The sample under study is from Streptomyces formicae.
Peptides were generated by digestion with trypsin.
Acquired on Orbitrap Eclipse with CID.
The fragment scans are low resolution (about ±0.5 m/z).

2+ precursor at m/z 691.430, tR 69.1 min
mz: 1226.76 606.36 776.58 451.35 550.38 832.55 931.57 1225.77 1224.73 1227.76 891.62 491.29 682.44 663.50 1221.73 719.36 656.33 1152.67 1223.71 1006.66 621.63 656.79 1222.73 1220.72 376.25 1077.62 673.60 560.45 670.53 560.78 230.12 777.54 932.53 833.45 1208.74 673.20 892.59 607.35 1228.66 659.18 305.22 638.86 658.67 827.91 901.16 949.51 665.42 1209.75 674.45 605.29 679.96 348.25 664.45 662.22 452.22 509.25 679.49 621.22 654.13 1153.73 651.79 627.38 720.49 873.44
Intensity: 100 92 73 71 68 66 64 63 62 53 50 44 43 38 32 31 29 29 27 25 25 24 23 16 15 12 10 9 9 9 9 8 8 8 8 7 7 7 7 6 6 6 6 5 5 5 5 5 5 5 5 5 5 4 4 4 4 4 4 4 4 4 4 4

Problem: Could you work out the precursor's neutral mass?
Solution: The neutral mass is 1380.845 Da, from (m/z − 1.00728) × 2.

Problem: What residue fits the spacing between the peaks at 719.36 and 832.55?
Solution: For a gap of 113.19, the match is leucine or isoleucine (L/I), with residue mass 113.08.

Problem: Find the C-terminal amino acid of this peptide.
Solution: K (lysine).

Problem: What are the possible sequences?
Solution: [+304.2071]-ADDLIVK[+304.2071] (confident, 99%)

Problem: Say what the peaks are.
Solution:
mz,ion
606.36,b(3)+
776.58,y(4)+
451.35,y(1)+
550.38,y(2)+
832.55,b(5)+
931.57,b(6)+
891.62,y(5)+
491.29,b(2)+
682.44,p-H2O++
663.50,y(3)+
719.36,b(4)+
1006.66,y(6)+
376.25,b(1)+
777.54,y(4)+ M+1
932.53,b(6)+ M+1
833.45,b(5)+ M+1
892.59,y(5)+ M+1
607.35,b(3)+ M+1
348.25,a(1)+
664.45,y(3)+ M+1
452.22,y(1)+ M+1
720.49,b(4)+ M+1

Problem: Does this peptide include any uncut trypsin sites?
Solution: There are none.